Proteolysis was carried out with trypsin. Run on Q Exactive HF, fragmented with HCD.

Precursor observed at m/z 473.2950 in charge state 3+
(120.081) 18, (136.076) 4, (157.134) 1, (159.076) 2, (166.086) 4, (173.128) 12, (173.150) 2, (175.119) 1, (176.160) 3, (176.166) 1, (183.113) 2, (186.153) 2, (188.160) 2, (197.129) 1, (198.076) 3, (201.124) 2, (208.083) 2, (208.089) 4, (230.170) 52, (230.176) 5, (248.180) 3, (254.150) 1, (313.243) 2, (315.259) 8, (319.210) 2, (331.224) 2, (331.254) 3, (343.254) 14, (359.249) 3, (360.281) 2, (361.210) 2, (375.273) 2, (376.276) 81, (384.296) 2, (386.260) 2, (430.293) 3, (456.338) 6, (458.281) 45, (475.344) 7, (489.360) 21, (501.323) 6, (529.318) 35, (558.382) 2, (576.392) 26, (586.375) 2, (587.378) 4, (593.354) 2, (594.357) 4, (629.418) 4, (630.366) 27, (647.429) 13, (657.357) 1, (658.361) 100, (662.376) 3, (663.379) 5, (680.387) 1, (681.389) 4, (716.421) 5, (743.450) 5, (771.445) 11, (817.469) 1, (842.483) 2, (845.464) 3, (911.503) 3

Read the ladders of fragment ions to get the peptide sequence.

Charge 3+ and m/z 473.2950 put the neutral mass of the precursor at 1416.863 Da.

Series: y; read from: C-terminus; start: water plus a proton (19.018):
y1 376.276: +357.258 = K(+229.16)
y2 489.360: +113.084 = L/I
y3 576.392: +87.032 = S
y4 647.429: +71.037 = A
The whole peptide (MH+) lies 770.44 above the last y ion, matching a gap (residues unknown)

For the b series, read from the N-terminus and start from a proton (1.007):
b1 343.254: +342.247 = L/I with the terminal +229.16
b2 458.281: +115.027 = D
b3 529.318: +71.037 = A
b4 658.361: +129.043 = E
b5 771.445: +113.084 = L/I
b6 842.483: +71.038 = A
Gap from the last b ion to MH+ - H2O: 557.38 = a gap (residues unknown)

Answer: the peptide is [+229.1629]-IDAEIASLK[+229.1629], with calculated mass 1416.859 Da. These steps cannot tell L from I.

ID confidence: 99%
Peak annotations: [(159.08, "AS internal"), (173.13, "SL-CO internal"), (183.11, "SL-H2O internal"), (201.12, "SL internal"), (230.17, "cleaved tag"), (315.26, "a1"), (343.25, "b1"), (359.25, "y1-NH3"), (376.28, "y1"), (458.28, "b2"), (489.36, "y2"), (501.32, "a3"), (529.32, "b3"), (558.38, "y3-H2O"), (576.39, "y3"), (629.42, "y4-H2O"), (630.37, "a4"), (647.43, "y4"), (658.36, "b4"), (743.45, "a5"), (771.45, "b5"), (842.48, "b6"), (911.50, "b7-H2O")]